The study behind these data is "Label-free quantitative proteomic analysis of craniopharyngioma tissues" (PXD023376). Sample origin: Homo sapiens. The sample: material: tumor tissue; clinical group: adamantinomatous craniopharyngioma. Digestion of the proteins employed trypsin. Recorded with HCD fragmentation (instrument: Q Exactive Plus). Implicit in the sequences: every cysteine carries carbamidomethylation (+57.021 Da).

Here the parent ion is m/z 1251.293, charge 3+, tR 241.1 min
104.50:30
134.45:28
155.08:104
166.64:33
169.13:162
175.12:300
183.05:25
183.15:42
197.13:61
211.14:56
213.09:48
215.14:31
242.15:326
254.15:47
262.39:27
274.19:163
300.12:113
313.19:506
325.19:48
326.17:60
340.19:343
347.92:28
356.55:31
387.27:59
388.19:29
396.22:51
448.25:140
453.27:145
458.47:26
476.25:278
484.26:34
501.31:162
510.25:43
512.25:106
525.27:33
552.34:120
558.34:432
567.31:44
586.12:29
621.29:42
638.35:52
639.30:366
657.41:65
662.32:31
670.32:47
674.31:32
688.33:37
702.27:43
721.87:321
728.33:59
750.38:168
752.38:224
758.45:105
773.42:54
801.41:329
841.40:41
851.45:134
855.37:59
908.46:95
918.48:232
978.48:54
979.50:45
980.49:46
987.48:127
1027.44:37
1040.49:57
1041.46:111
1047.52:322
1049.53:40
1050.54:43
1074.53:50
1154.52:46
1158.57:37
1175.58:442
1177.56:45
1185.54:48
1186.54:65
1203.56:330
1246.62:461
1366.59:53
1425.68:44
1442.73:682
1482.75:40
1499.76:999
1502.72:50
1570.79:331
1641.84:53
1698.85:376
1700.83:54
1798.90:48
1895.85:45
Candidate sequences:
- LQAYPDIWSEPSDPLELVGAAGPVAQECTVGNIVR, probability 99%
Modified residues: only the fixed ones
Elemental formula: C166H259N43O54S
Intensity explained: 83%
Organism: Homo sapiens
Fragment ions: y1 (175.12), y2 (274.19), y3 (387.27), y4 (501.31), y5 (558.34), y6 (657.41), y7 (758.45), y8 (918.48), y9 (1047.52), y10 (1175.58), y11 (1246.62), y13 (1442.73), y13++ (721.87), y14 (1499.76), y14++ (750.38), y15 (1570.79), y16 (1641.84), y17 (1698.85), b2 (242.15), b3 (313.19), b4 (476.25), b6 (688.33), b7 (801.41), b8 (987.48), b9 (1074.53), b10 (1203.56), y10-NH3 (1158.57), y14-NH3 (1482.75), b6-H2O (670.32), b10-H2O (1185.54), b10-NH3 (1186.54), a4 (448.25), a7 (773.42), int GP (155.08), int PV-CO (169.13), int PL-CO (183.15), int PV (197.13), int PL (211.14), int PD (213.09), int GPV (254.15), int PSD (300.12), int AGPV (325.19), int PDI (326.17), int PLE (340.19), int PVAQ (396.22), int PSDPL (510.25), int PDIW (512.25), int PVAQE (525.27), int PLELV (552.34), int PSDPLE (639.30), int PDIWSE (728.33)